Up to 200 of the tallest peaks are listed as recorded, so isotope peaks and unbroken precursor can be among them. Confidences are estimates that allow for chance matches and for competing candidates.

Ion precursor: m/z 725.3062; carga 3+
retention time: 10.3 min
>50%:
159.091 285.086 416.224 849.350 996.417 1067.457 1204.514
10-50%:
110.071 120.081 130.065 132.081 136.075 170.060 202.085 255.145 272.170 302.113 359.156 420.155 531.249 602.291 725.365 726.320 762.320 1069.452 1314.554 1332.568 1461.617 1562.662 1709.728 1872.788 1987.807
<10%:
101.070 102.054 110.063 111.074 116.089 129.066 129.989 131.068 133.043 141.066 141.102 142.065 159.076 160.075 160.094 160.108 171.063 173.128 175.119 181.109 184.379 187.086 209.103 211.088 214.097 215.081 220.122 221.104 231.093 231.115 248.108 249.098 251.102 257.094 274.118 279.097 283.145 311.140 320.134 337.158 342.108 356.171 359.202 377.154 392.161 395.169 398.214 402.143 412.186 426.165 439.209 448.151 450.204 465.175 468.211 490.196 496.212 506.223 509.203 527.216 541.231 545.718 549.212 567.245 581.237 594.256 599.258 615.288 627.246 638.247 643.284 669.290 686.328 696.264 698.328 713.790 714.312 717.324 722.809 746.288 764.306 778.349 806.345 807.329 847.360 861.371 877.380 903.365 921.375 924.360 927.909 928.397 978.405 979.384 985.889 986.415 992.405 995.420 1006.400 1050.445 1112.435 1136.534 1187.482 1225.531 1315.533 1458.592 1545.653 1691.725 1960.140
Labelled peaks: 175.119 -> y1, 272.170 -> y2, 359.202 -> y3, 416.224 -> y4, 531.249 -> y5, 602.291 -> y6, 762.320 -> y7, 849.350 -> y8, 996.417 -> y9, 1067.457 -> y10, 1204.514 -> y11, 1332.568 -> y12, 1461.617 -> y13, 1562.662 -> y14, 1709.728 -> y15, 1872.788 -> y16, 1987.807 -> y17, 302.113 -> b2, 465.175 -> b3, 255.145 -> y2-NH3, 398.214 -> y4-H2O, 978.405 -> y9-H2O, 979.384 -> y9-NH3, 490.196 -> y9-NH3++, 1187.482 -> y11-NH3, 594.256 -> y11-NH3++, 1314.554 -> y12-H2O, 1315.533 -> y12-NH3, 722.809 -> y13-NH3++, 1545.653 -> y14-NH3, 1691.725 -> y15-H2O, 928.397 -> y16-NH3++, 985.889 -> y17-NH3++, 545.718 -> b8-NH3++, 581.237 -> b9-NH3++, 274.118 -> a2, 181.109 -> internal-HA-CO, 209.103 -> internal-HA, 251.102 -> internal-DY-CO, 279.097 -> internal-DY, 283.145 -> internal-YF-CO, 311.140 -> internal-YF, 337.158 -> internal-QHA, 356.171 -> internal-HAF, 359.156 -> internal-TEQ, 377.154 -> internal-EQH-H2O, 395.169 -> internal-EQH, 412.186 -> internal-YFT, 426.165 -> internal-DYF, 496.212 -> internal-TEQH, 506.223 -> internal-FTEQ, 527.216 -> internal-DYFT, 541.231 -> internal-YFTE, 101.070 -> immonium Q, 102.054 -> immonium E, 110.071 -> immonium H, 120.081 -> immonium F, 133.043 -> immonium C(cam), 136.075 -> immonium Y, 159.091 -> immonium W, 111.074 -> immonium H iso1, 160.094 -> immonium W iso1
First choice: WDYFTEQHAFSC[Carbamidomethyl]ADGSPR
Estimated confidence: 0.99
Competing matches: none in contention
Elemental formula: C96H128N26O31S; Calculated mass: 2172.8960 Da; Bond coverage: 17 of 17; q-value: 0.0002

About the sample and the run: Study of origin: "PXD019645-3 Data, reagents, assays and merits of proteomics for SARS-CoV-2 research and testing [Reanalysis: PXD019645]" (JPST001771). Recorded for this sample: material: cells. The peptides come from proteins digested with trypsin. Spectra from Orbitrap Fusion Lumos.